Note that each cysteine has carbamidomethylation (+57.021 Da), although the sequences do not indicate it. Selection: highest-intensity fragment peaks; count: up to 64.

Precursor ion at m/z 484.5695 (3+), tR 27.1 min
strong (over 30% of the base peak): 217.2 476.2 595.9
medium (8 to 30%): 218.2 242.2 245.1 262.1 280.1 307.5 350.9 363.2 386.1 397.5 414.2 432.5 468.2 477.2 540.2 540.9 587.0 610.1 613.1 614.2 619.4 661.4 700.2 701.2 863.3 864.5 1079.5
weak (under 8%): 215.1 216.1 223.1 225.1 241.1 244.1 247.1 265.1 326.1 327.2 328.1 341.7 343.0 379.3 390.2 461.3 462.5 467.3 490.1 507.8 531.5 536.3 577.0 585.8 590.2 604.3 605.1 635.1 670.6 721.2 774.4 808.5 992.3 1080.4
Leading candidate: MLQSEYSHLTSR (99%)
Formula: C61H98N18O21S
Theoretical neutral mass: 1450.6875 Da
Explained intensity: 54%
Bonds covered: 9 of 11
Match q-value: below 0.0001
Taxon: Bacillus subtilis
Order not shown by the fragments: M1-L2, S11-R12
Ion assignments: 217.2 (a2), 244.1 (y2-H2O), 245.1 (b2), 262.1 (y2), 350.9 (y6(2+)), 363.2 (y3), 432.5 (y7(2+)), 476.2 (y4), 477.2 (y4 iso1), 540.2 (y9(2+)), 595.9 (b10(2+)), 604.3 (y10(2+)), 613.1 (y5), 614.2 (y5 iso1), 700.2 (y6), 701.2 (y6 iso1), 863.3 (y7), 992.3 (y8), 1079.5 (y9), 1080.4 (y9 iso1)

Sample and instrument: The biological material was derived from Bacillus subtilis subsp. subtilis NCIB 3610 = ATCC 6051 = DSM 10. Sample conditions: strain: NCIB 3610; material: pellicle biofilm cells; time: 28 h. Proteolysis was carried out with trypsin. Fragmentation = HCD. Fragment m/z values are accurate only to about 0.5.